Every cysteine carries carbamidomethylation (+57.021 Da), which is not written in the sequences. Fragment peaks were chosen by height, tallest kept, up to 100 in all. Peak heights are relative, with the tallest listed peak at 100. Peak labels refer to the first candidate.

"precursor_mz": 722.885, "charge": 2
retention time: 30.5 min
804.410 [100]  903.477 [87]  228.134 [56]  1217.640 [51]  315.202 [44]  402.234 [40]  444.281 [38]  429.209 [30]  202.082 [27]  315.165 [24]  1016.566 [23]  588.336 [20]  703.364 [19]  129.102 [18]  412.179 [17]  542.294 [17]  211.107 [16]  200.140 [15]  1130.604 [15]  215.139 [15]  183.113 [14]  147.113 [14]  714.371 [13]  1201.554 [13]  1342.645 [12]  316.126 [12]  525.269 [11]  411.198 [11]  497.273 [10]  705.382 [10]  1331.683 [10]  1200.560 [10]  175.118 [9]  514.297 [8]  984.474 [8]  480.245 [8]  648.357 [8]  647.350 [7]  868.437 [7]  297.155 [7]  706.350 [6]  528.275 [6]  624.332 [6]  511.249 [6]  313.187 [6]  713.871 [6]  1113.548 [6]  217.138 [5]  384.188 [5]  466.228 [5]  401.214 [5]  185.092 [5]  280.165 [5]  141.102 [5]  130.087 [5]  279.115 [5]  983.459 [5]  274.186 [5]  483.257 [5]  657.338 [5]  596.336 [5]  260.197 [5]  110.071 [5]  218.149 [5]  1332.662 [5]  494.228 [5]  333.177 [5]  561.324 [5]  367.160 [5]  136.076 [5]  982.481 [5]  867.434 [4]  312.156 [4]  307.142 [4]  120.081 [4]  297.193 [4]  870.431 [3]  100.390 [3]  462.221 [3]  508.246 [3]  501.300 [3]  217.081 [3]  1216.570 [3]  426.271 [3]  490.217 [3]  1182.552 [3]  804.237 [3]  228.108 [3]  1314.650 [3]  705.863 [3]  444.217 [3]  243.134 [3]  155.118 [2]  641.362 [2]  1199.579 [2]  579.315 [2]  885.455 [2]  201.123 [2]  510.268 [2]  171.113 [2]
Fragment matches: y1 +K = 147.113; y2 +A = 218.149; y3 +P = 315.202; y4 +S = 402.234; y5 +V = 501.300; y6 +S = 588.336; y7 +D = 703.364; y8 +T = 804.410; y9 +V = 903.477; y10 +L = 1016.566; y11 +N = 1130.604; y12 +S = 1217.640; y13 +N = 1331.683; b2 +IN = 228.134; b3 +S = 315.165; b4 +N = 429.209; b5 +L = 542.294; b6 +V = 641.362; y1-H2O = 129.102; y1-NH3 = 130.087; y2-NH3 = 201.123; y3-H2O = 297.193; y13-NH3 = 1314.650; y13-H2O++ = 657.338; b2-NH3 = 211.107; b3-H2O = 297.155; b4-H2O = 411.198; b4-NH3 = 412.179; b5-NH3 = 525.269; b6-NH3 = 624.332; b11-NH3 = 1113.548; a2 = 200.140; a4 = 401.214; a5 = 514.297; precursor-NH3++ = 714.371; internal-SP = 185.092; internal-NS = 202.082; internal-TD = 217.081; internal-NSN = 316.126
Likeliest peptide: INSNLVTDSVSPAK (confident)
Modified residues: none; Elemental formula: C61H105N17O23; Matched intensity: 68%; Bonds covered: 13 of 13; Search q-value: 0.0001; Protein's organism: Psylliodes chrysocephalus; Observed mass: 1443.755 Da

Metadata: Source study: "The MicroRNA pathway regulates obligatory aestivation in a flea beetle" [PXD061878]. Sample: Psylliodes chrysocephalus. Sample details: material: whole body, adult females (pool of 4). The proteins underwent trypsin digestion. Spectra were acquired by HCD fragmentation; the instrument was Q Exactive.